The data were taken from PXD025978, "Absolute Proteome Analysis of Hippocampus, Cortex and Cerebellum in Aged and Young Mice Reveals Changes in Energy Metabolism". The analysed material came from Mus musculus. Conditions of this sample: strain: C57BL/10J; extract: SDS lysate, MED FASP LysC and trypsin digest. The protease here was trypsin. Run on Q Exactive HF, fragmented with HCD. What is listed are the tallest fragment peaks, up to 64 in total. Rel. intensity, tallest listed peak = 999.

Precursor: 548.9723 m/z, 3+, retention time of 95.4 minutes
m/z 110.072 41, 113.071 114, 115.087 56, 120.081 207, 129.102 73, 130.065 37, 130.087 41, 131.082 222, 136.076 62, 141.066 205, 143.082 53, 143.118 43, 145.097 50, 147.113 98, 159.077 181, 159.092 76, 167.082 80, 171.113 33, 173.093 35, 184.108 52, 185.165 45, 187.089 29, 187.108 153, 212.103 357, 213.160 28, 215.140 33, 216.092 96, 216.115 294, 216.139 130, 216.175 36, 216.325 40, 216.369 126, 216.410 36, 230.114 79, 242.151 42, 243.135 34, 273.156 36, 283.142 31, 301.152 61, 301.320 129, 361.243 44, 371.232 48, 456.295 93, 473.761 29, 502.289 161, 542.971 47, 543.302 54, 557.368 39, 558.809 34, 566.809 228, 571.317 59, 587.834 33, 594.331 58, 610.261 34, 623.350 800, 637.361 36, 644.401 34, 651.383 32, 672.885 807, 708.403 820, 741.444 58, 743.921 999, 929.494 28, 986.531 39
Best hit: GTAAVLEYLRDRIPA (0.99)
Formula: C73H121N21O22
Calculated monoisotopic mass: 1643.8995 Da
Bond coverage: 9 of 14
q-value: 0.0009
Protein: Leucine-rich repeat-containing protein 40 (Lrrc40, Q9CRC8)
Location: 588-602
Taxon: Mus musculus
Neutral mass: 1643.895 Da
Order taken from the database: G1-T2, Y8-R10, R12-I13, P14-A15
Fragment matches:
m/z 110.072 41 [n/a], 113.071 114 [n/a], 115.087 56 [int AA-CO], 120.081 207 [n/a], 129.102 73 [n/a], 130.065 37 [n/a], 130.087 41 [n/a], 131.082 222 [a2], 136.076 62 [immonium Y], 141.066 205 [b2-H2O], 143.082 53 [int AA], 143.118 43 [int AV-CO], 145.097 50 [int TA-CO], 147.113 98 [n/a], 159.077 181 [b2], 159.092 76 [n/a], 167.082 80 [n/a], 171.113 33 [int AV], 173.093 35 [int TA], 184.108 52 [n/a], 185.165 45 [int VL-CO], 187.089 29 [n/a], 187.108 153 [y2], 212.103 357 [b3-H2O], 213.160 28 [int VL], 215.140 33 [int LE-CO], 216.092 96 [n/a], 216.115 294 [n/a], 216.139 130 [n/a], 216.175 36 [n/a], 216.325 40 [n/a], 216.369 126 [n/a], 216.410 36 [n/a], 230.114 79 [b3], 242.151 42 [int AAV], 243.135 34 [int LE], 273.156 36 [a4], 283.142 31 [b4-H2O], 301.152 61 [b4], 301.320 129 [n/a], 361.243 44 [n/a], 371.232 48 [n/a], 456.295 93 [y4], 473.761 29 [n/a], 502.289 161 [y8++], 542.971 47 [prec-H2O+++], 543.302 54 [prec-NH3+++], 557.368 39 [n/a], 558.809 34 [n/a], 566.809 228 [y9++], 571.317 59 [y5], 587.834 33 [n/a], 594.331 58 [n/a], 610.261 34 [n/a], 623.350 800 [y10++], 637.361 36 [n/a], 644.401 34 [n/a], 651.383 32 [n/a], 672.885 807 [y11++], 708.403 820 [y12++], 741.444 58 [n/a], 743.921 999 [y13++], 929.494 28 [n/a], 986.531 39 [y8-NH3]